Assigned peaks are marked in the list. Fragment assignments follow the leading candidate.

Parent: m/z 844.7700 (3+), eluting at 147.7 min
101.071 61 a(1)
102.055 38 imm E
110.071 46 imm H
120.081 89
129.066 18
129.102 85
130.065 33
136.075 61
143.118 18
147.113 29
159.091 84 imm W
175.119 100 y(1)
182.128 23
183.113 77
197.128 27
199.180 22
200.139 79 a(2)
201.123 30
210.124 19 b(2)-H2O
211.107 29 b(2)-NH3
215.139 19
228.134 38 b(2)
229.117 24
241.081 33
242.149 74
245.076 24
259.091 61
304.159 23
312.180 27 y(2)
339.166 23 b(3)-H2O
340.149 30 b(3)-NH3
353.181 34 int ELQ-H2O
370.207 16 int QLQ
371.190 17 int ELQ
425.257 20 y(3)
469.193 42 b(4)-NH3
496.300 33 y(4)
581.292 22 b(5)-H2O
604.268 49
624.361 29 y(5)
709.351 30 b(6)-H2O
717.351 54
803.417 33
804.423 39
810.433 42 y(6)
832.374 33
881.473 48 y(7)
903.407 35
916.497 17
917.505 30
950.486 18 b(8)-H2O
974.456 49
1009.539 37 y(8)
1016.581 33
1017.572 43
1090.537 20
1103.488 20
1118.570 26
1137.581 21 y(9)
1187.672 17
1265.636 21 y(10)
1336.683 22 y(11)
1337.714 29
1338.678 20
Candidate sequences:
  QVEELQLQVQ[Deamidated]AQQQAWQALHR - tentative
  QVEELQLQ[Deamidated]VQAQQQAWQALHR - doubtful
  QVEELQLQVQAQQQAWQALHR isolated at M+1 - doubtful
Protein match: Polyamine-modulated factor 1 (PMF1, Q6P1K2); Location: 172-192; Measured neutral mass: 2531.288 Da

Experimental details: Sample species: Homo sapiens. Recorded for this sample: strain: ZR-75-1; material: cultured breast cancer cells; health: breast carcinoma cell line; method: label-free LC-MS/MS, Q Exactive. Proteins were cut into peptides with trypsin. Fragmentation by HCD.